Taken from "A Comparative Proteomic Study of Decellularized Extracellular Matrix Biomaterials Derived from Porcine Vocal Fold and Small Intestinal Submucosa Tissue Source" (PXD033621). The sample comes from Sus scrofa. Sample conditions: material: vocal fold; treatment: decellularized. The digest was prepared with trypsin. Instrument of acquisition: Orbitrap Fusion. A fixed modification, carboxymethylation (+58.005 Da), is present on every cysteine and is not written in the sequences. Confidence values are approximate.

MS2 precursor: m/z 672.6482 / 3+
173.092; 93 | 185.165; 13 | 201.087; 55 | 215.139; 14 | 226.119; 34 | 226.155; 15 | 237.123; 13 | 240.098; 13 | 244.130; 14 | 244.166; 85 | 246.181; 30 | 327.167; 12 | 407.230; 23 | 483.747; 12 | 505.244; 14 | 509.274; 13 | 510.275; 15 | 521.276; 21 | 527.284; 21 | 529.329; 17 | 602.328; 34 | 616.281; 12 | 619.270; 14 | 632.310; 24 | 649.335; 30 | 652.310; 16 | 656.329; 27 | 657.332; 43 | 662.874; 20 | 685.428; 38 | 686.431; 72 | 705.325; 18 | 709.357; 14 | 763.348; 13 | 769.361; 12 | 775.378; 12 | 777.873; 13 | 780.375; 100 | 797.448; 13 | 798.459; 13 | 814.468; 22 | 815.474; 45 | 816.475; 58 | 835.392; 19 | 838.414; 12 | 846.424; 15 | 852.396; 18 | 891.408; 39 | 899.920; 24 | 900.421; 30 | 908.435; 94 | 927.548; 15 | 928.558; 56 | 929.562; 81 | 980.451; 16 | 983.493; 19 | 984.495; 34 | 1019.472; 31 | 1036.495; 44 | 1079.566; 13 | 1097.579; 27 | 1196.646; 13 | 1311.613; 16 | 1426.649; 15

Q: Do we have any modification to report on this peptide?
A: Modifications to report: none.

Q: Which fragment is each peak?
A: 244.166 -> y2 +PK; 407.230 -> y3 +Y; 521.276 -> y4 +N; 649.335 -> y5 +Q; 780.375 -> y6 +M; 908.435 -> y7 +Q; 1036.495 -> y8 +Q; 1311.613 -> y10 +FQ; 1426.649 -> y11 +D; 777.873 -> y12^2 +K; 201.087 -> b2 +AE; 705.325 -> b6; 852.396 -> b7 +F; 980.451 -> b8 +Q; 226.155 -> y2-H2O; 632.310 -> y5-NH3; 763.348 -> y6-NH3; 891.408 -> y7-NH3; 1019.472 -> y8-NH3; 769.361 -> y12-NH3^2; 899.920 -> y14-NH3^2; 173.092 -> a2; 244.130 -> int KD; 505.244 -> int FNKD; 900.421 -> y14-NH3^2 isotope

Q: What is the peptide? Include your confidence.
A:
* AEFNKDFQQQMQNYPK (confident)

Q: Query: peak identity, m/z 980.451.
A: At m/z 980.451 the ion is b8, which denotes the first 8 residues (AEFNKDFQ), charge 1+.

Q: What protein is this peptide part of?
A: CD63 antigen (CD63, A0A4X1W9Y5), residues 139 to 154; number of other genes with the same peptide: 2.

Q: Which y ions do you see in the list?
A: y2, y3, y4, y5, y6, y7, y8, y10, y11 and y12.